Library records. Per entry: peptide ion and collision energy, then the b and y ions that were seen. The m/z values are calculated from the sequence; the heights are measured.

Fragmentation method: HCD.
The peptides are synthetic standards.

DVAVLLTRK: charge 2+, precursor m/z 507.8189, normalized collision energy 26
147.113	6	y1
215.103	48	b2
286.140	92	b3
303.214	4	y2
315.719	5	y5++
365.253	19	y6++
385.208	43	b4
400.771	89	y7++
404.262	21	y3
450.305	17	y8++
498.292	14	b5
517.346	56	y4
611.376	4	b6
630.430	100	y5
729.498	42	y6
800.535	57	y7
868.525	6	b8

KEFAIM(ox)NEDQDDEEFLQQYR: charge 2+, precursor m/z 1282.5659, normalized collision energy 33
175.119	52	y1
258.145	41	b2
338.182	51	y2
405.213	42	b3
466.241	77	y3
476.250	71	b4
589.334	91	b5
594.299	100	y4
707.383	63	y5
736.370	19	b6
850.413	9	b7
854.452	71	y6
979.455	13	b8
983.495	36	y7
1094.482	22	b9
1112.537	56	y8
1222.541	4	b10
1227.564	40	y9
1337.568	4	b11
1342.591	17	y10
1470.650	16	y11
1585.677	6	y12

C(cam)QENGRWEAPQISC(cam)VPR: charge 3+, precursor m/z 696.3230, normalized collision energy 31
175.119	5	y1
186.124	8	y3++
272.172	15	y2
289.096	33	b2
418.139	10	b3
466.196	8	b7++
478.753	85	y8++
514.271	10	y9++
530.717	18	b8++
531.271	13	y4
566.235	26	b9++
614.762	10	b10++
618.303	82	y5
678.791	13	b11++
731.387	72	y6
745.305	5	b6
778.394	21	y13++
835.415	49	y14++
859.445	33	y7
899.936	100	y15++
956.498	74	y8
963.966	13	y16++
1027.535	10	y9
1060.427	23	b8
1131.464	67	b9

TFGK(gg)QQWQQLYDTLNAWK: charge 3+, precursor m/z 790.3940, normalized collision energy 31
147.113	12	y1
249.123	23	b2
306.145	5	b3
333.192	15	y2
404.229	14	y3
495.743	8	b7++
518.272	20	y4
548.283	7	b4
559.773	13	b8++
623.802	17	b9++
631.356	10	y5
676.341	14	b5
680.344	5	b10++
732.404	26	y6
804.400	19	b6
847.431	60	y7
990.479	15	b7
1010.494	100	y8
1061.029	15	y16++
1118.538	12	b8
1123.578	41	y9
1246.596	5	b9
1251.637	28	y10
1379.695	7	y11

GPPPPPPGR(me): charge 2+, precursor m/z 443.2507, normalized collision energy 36
155.081	100	b2
189.135	33	y1
220.634	10	y4++
252.134	17	b3
269.161	35	y5++
317.687	26	y6++
343.209	4	y3
349.187	7	b4
366.214	27	y7++
440.262	25	y4
537.314	60	y5
634.367	97	y6
731.420	94	y7

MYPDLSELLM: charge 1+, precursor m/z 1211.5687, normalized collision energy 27
263.142	6	y2
295.111	19	b2
507.191	14	b4
620.275	38	b5
707.307	22	b6
836.349	44	b7
917.465	100	y8
949.434	93	b8
1062.518	44	b9
1080.528	9	y9

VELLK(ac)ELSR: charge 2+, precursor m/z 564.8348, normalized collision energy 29
175.119	7	y1
229.118	89	b2
262.151	17	y2
337.695	5	y5++
342.202	38	b3
375.235	11	y3
394.237	14	y6++
450.779	39	y7++
455.286	2	b4
504.278	34	y4
625.392	2	b5
674.383	80	y5
754.435	2	b6
787.467	67	y6
900.551	100	y7
1029.594	20	y8

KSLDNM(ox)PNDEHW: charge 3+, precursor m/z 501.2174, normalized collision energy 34
205.097	30	y1
216.134	6	b2
329.218	10	b3
342.156	56	y2
353.165	16	b6++
399.164	26	y6++
444.245	28	b4
471.199	23	y3
472.682	5	y7++
558.288	98	b5
586.226	28	y4
587.217	8	y9++
700.269	28	y5
705.324	16	b6
797.321	100	y6

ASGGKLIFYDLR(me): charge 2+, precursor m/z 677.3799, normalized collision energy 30
159.076	2	b2
189.135	14	y1
273.119	3	b4
302.219	100	y2
401.214	17	b5
514.298	30	b6
541.324	4	y8++
580.309	13	y4
598.345	12	y10++
627.382	21	b7
641.861	10	y11++
727.377	52	y5
840.461	59	y6
953.545	58	y7
1052.541	20	b10

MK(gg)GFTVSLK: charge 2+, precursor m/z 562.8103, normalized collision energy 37
147.113	37	y1
260.197	17	y2
340.165	1	b5++
347.229	40	y3
374.186	9	b2
431.207	4	b3
446.297	11	y4
497.290	9	y8++
547.345	18	y5
578.276	4	b4
679.323	8	b5
694.413	11	y6
751.435	100	y7
778.392	5	b6
865.424	4	b7
993.573	16	y8

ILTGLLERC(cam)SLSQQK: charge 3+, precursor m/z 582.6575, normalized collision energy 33
147.113	7	y1
227.175	18	b2
275.171	6	y2
328.223	1	b3
385.245	1	b4
403.230	2	y3
490.262	7	y4
503.759	2	y8++
568.280	5	y9++
603.346	2	y5
624.822	10	y10++
681.364	5	y11++
690.378	1	y6
709.875	24	y12++
760.398	100	y13++
816.941	23	y14++
850.409	1	y7
1006.510	2	y8
1135.552	2	y9
1143.619	1	b10
1248.636	1	y10

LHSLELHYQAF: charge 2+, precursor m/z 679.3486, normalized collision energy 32
166.086	13	y1
237.123	4	y2
251.150	100	b2
338.182	15	b3
365.182	4	y3
415.730	22	b7++
451.266	1	b4
497.261	10	b8++
528.245	3	y4
561.291	16	b9++
580.309	29	b5
596.809	6	b10++
622.807	11	y10++
665.304	9	y5
693.393	12	b6
778.388	4	y6
830.452	8	b7
907.431	2	y7
993.515	3	b8
1020.515	3	y8
1107.547	17	y9
1121.574	1	b9

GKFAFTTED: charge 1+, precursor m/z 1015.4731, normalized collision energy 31
186.124	39	b2
263.087	14	y2
333.192	34	b3
364.135	25	y3
404.229	100	b4
465.183	13	y4
551.298	100	b5
612.251	17	y5
652.345	57	b6
753.393	36	b7
830.357	11	y7
882.436	34	b8

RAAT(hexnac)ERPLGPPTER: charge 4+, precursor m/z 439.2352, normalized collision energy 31
175.119	100	y1
299.183	5	b3
300.161	10	y5++
304.162	5	y2
484.260	16	b12+++
502.262	43	y4
599.315	33	y5
626.836	9	b10++
656.336	48	y6
675.362	30	b11++
866.473	65	y8